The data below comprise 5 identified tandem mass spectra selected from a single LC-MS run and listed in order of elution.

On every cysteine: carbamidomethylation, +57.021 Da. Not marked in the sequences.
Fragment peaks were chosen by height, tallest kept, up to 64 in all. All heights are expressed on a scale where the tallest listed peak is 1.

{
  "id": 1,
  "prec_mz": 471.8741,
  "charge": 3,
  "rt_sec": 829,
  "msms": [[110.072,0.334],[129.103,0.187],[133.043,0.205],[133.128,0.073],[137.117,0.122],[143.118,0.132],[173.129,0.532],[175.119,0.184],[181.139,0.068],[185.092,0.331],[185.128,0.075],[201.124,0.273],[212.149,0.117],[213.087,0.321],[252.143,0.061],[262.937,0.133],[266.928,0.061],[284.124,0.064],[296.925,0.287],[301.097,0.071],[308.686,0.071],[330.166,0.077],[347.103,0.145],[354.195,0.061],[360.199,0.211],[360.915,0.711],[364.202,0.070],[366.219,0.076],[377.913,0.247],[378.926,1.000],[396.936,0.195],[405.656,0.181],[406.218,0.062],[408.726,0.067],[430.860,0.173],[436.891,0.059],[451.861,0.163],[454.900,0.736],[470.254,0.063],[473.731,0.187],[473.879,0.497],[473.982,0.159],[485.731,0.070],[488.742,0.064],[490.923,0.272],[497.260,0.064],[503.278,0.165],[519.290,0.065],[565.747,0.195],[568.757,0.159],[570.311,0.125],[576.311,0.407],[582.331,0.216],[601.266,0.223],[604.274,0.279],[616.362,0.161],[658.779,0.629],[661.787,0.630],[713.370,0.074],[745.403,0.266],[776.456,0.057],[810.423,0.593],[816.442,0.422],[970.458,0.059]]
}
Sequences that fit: {"PDACCPHGSSGLR": "99%"}
Fragment matches: y12^2 (658.779), y8 (810.423), y6 (576.311), immonium H (110.072), a2 (185.092), b2 (213.087), y11^2 (601.266), immonium C(cam) (133.043), y10^2 (565.747), y1 (175.119), int DAC (347.103), y7 (713.370), y9^2 (485.731), y5 (519.290), b3 (284.124), y9 (970.458)

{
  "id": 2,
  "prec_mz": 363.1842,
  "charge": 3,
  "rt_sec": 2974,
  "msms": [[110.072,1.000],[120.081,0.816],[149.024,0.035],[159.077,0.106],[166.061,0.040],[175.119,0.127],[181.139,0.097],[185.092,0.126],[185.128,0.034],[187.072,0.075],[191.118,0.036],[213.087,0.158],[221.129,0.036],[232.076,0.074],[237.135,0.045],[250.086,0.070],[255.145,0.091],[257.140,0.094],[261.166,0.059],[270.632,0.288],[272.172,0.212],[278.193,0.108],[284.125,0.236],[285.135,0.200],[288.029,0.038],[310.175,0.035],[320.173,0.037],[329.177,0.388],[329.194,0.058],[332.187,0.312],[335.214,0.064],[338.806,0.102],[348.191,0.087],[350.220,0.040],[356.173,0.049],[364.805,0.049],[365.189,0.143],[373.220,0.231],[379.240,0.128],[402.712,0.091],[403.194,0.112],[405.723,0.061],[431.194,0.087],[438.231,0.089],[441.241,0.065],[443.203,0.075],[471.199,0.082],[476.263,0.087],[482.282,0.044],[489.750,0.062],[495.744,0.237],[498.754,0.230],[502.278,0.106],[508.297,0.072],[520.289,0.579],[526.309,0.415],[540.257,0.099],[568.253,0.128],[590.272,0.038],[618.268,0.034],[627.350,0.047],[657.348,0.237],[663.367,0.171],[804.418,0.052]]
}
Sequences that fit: {"PDAFHFTPR": "99%"}
Fragment matches: immonium H (110.072), immonium F (120.081), y4 (520.289), y5^2 (329.177), y8^2 (495.744), y5 (657.348), b3 (284.125), y3 (373.220), y2 (272.172), int FH (285.135), b2 (213.087), b5 (568.253), y1 (175.119), a2 (185.092), y4-H2O (502.278), int DA-CO (159.077), a5 (540.257), int FH-CO (257.140), y6^2 (402.712), y2-NH3 (255.145), y7^2 (438.231), b4 (431.194), int DAFH (471.199), int DA (187.072), y6 (804.418), int AFH (356.173), y5-H2O^2 (320.173)

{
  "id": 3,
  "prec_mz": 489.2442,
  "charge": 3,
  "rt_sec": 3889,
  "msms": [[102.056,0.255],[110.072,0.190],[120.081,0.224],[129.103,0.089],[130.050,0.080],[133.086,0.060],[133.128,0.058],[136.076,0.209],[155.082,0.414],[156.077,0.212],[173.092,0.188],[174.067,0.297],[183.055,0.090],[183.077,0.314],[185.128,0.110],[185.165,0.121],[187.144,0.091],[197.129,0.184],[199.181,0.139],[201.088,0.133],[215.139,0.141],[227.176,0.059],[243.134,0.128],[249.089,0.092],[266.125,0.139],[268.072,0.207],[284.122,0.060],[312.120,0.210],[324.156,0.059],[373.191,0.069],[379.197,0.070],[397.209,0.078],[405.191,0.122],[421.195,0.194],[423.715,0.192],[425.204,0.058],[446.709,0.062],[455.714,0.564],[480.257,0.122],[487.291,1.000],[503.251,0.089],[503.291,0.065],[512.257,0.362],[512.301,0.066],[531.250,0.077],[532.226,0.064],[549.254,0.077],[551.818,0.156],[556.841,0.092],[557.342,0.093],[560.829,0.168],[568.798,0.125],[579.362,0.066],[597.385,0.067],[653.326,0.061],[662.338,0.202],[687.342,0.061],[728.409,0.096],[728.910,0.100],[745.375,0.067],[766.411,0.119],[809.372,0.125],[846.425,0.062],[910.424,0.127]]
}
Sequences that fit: {"EAELLTM(+15.99)LQHQH": "99%"}
Fragment matches: y7^2 (455.714), y8^2 (512.257), b2-H2O (183.077), a1 (102.056), y1 (156.077), b3-H2O (312.120), y5 (662.338), y3 (421.195), y7-CH4SO^2 (423.715), immonium H (110.072), a2 (173.092), y2-H2O (266.125), b2 (201.088), y7 (910.424), y6 (809.372), y9^2 (568.798), y6^2 (405.191), y8-CH4SO^2 (480.257), y8-H2O^2 (503.251), y4 (549.254), y6-CH4SO^2 (373.191), y6-CH4SO (745.375), y4-NH3 (532.226), y7-H2O^2 (446.709), y7-CH4SO (846.425), b4-H2O (425.204)

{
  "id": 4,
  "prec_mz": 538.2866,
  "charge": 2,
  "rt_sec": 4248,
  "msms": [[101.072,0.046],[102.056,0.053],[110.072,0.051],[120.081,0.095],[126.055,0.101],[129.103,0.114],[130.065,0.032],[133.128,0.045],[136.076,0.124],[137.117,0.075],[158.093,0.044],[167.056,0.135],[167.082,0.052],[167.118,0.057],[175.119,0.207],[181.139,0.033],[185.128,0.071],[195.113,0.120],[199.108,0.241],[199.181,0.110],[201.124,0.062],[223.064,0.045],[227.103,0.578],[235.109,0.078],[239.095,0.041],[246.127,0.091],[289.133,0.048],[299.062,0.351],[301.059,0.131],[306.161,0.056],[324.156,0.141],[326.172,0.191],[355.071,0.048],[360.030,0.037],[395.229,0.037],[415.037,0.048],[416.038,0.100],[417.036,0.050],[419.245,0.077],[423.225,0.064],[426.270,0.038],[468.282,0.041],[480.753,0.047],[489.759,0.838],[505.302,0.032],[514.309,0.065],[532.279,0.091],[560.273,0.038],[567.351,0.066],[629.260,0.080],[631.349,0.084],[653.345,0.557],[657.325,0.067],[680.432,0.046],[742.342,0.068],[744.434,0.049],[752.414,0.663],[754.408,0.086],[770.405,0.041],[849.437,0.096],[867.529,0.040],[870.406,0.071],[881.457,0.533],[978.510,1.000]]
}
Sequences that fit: {"PPEVYAIMR": "99%"}
Fragment matches: y8 (978.510), y8^2 (489.759), y6 (752.414), int PE (227.103), y5 (653.345), y7 (881.457), int PE-CO (199.108), y1 (175.119), int PEV (326.172), b3 (324.156), immonium Y (136.076), b2 (195.113), int YA (235.109), y3 (419.245), int AI (185.128), b6 (657.325), b4 (423.225), a2 (167.118), y2 (306.161), immonium E (102.056), y2-NH3 (289.133), y8-H2O^2 (480.753), y1-NH3 (158.093), b7 (770.405), int PEVYA (560.273), a4 (395.229)

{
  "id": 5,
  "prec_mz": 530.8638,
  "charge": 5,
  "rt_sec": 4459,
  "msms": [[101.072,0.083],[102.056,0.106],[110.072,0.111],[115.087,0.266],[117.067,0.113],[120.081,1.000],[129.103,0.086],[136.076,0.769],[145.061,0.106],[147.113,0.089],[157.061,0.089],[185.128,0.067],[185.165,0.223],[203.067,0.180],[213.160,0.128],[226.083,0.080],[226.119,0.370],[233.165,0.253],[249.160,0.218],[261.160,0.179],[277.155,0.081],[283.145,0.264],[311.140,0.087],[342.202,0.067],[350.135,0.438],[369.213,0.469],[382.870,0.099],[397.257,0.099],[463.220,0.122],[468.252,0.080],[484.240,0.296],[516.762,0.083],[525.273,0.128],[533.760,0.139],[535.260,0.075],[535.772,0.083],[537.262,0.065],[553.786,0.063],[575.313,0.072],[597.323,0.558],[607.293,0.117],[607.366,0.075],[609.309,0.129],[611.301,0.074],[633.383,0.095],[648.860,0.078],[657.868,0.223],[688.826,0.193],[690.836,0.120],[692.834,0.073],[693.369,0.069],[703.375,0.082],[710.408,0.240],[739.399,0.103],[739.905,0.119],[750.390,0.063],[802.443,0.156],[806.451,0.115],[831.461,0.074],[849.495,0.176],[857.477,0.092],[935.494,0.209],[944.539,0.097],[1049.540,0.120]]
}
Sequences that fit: {"SGLQGHIIENPQYFSDACVHHIK": "99%"}
Fragment matches: immonium F (120.081), immonium Y (136.076), int FSD (350.135), b9 (935.494), y11^2 (688.826), y9^2 (533.760), b10^2 (525.273), b10 (1049.540), y10^2 (607.293), b8 (806.451), a2 (117.067), immonium H (110.072), b2 (145.061), immonium E (102.056), y3 (397.257), y5 (633.383), y1 (147.113), y1-H2O (129.103), b10-NH3^2 (516.762), immonium Q (101.072), b9^2 (468.252), b7 (693.369)

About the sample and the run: The sample under study is from Homo sapiens. Triple SILAC (Lys0/Arg0, Lys4/Arg6, Lys8/Arg10) labelling; phosphopeptides enriched by SCX fractionation with TiO2 or by phosphotyrosine immunoprecipitation; proteome fractionated into 10 fractions; TrkA interactome pull-down; LC-MS/MS on Q Exactive. Sample details: strain: SH-SY5Y; material: cells; genotype: tetracycline-inducible TrkA expression, induced; treatment: NGF, unstimulated control (SILAC mix); method: Q Exactive, triple SILAC labelling; extract: TrkA interactome pull-down; silac time points: 0, 5, 10 min. Fragmentation = HCD.